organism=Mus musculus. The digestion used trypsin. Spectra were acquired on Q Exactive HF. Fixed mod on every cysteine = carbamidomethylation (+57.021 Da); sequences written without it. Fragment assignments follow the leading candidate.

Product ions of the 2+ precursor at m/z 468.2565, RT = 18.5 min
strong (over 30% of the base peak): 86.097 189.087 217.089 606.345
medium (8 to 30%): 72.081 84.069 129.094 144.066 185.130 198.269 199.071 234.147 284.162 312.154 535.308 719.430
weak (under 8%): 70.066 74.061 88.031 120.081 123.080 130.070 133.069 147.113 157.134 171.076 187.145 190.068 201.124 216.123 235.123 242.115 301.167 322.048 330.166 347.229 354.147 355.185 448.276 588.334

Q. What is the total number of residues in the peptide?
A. A total of 9 residues.

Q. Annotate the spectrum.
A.
y(1)	147.113
y(2)	234.147
y(3)	347.229
y(4)	448.276
y(5)	535.308
y(6)	606.345
y(7)	719.430
b(3)	330.166
y(6)-H2O	588.334
b(2)-H2O	199.071
b(3)-H2O	312.154
a(2)	189.087
internal LA-CO	157.134
internal LA	185.130
internal LS	201.124
imm. T	74.061
imm. L/I	86.097

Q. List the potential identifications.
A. DTLASTLSK - secure

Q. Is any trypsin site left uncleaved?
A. Zero.

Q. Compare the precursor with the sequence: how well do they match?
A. The error is +1.4 ppm relative to the theoretical m/z of 468.2558.

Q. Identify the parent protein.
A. Apolipoprotein A-I (APOA1, P15497, Bos taurus), residues 74 to 82.

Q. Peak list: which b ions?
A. b3.